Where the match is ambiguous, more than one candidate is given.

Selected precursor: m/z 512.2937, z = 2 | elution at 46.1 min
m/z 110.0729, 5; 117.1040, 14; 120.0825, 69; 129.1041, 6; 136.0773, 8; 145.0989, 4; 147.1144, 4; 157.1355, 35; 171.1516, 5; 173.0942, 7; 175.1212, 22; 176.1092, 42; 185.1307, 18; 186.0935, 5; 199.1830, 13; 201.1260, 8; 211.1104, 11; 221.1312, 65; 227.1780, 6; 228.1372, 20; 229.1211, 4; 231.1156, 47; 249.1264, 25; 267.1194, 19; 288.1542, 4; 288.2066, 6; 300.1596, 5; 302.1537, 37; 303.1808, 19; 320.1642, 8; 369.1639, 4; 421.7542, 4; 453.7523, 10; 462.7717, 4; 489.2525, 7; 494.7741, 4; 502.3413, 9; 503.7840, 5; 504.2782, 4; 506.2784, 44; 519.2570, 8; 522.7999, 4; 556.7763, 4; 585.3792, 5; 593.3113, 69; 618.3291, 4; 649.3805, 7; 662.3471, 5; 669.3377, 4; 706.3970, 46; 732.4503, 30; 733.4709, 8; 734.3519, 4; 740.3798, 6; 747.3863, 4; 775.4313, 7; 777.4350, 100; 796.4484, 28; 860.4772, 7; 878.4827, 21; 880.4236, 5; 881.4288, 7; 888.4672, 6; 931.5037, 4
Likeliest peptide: VQFM(+15.99)TIIR
Probability correct: 99%
Formula: C46H78N12O12S
Bonds covered: 5 of 7
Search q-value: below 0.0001
Measured neutral mass: 1022.573 Da
Fragment annotation:
y1: 175.1212
y2: 288.2066
y4: 502.3413
y5: 649.3805
y6: 796.4484
b2: 228.1372
y5-CH4SO: 585.3792
y6-CH4SO: 732.4503
y7-H2O++: 453.7523
b2-NH3: 211.1104
prec-NH3++: 503.7840
immonium F: 120.0825
Probably co-isolated: FTALSPSFR, charge 2, m/z 513.28; its peaks: b2 249.1264, b3 320.1642, y4 506.2784, y5 593.3113, y6 706.3970, y7 777.4350, y8 878.4827

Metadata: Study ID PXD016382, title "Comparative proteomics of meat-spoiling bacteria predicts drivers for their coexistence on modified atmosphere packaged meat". Conditions of this sample: material: bacterial cells; medium: meat simulation medium; time: exponential growth phase. Proteins were cut into peptides with trypsin. The spectra come from Q Exactive HF-X, and fragmentation was by HCD.